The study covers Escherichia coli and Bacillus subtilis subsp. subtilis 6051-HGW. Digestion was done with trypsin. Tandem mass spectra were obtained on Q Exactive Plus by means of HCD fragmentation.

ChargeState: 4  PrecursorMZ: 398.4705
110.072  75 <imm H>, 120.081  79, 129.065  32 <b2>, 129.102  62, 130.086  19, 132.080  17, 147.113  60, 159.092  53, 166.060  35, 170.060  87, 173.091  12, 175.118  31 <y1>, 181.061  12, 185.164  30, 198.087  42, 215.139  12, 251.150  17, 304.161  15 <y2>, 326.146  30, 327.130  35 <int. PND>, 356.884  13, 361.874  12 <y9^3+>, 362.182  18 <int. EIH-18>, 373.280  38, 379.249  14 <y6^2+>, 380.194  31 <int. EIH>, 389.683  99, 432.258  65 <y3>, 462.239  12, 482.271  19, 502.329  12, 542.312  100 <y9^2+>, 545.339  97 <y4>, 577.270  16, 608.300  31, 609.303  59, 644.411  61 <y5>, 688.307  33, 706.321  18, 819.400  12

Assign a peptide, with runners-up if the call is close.
GAEIHPNDIVIKER
Probability correct: 99%

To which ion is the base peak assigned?
It is y9^2+ at m/z 542.312: the last 9 residues (PNDIVIKER), charge 2+.

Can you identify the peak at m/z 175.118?
Peak at m/z 175.118, assigned y1: the last residue (R), charge 1+.

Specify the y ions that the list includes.
y1, y2, y3, y4, y5, y6 and y9.

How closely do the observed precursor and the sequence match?
The error is +0.2 ppm relative to the theoretical m/z of 398.4704.